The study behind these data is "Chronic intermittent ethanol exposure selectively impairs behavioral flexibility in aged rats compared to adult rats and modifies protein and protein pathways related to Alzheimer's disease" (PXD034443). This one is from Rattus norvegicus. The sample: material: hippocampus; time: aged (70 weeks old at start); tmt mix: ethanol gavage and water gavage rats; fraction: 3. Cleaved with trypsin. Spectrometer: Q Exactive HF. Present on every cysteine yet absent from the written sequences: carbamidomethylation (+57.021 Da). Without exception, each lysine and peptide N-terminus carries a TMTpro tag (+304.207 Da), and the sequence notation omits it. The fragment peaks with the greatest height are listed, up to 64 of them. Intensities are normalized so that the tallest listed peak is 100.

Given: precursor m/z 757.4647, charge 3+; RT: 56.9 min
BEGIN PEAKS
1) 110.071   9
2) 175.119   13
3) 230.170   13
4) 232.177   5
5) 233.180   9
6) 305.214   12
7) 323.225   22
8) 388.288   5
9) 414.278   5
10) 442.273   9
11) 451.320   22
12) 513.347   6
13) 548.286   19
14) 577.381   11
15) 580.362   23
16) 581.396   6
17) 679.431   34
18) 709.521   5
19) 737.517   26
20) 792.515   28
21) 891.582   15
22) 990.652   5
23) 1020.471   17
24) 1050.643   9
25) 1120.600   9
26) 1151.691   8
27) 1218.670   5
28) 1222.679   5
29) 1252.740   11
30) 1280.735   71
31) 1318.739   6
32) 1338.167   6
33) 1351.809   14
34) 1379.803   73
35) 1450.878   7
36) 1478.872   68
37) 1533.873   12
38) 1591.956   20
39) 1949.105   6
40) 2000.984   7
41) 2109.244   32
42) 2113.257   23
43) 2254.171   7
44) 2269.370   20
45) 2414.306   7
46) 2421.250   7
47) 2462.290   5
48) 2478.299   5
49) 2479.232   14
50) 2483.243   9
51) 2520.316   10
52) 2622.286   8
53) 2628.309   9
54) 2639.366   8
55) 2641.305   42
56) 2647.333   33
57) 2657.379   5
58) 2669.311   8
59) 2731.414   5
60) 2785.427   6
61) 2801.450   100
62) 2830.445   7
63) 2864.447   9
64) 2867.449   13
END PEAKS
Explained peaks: {"b7": 1379.80, "b6": 1280.74, "b8": 1478.87, "y3": 679.43, "y4": 792.52, "b1": 737.52, "y2": 580.36, "y1": 451.32, "b9": 1591.96, "y5": 891.58, "a7": 1351.81, "y11": 1533.87, "whole tag": 305.21, "a6": 1252.74, "b4": 1050.64, "b5": 1151.69, "a8": 1450.88, "y6": 990.65, "a1": 709.52}
Match: KPSETEVVIVEK
Chance of being right: 99%
Formula: C84[13C]21H179N17[15N]6O30 | Precursor mass error: +0.3 ppm | Species: Rattus norvegicus | Stretches of unproven order: P2-E4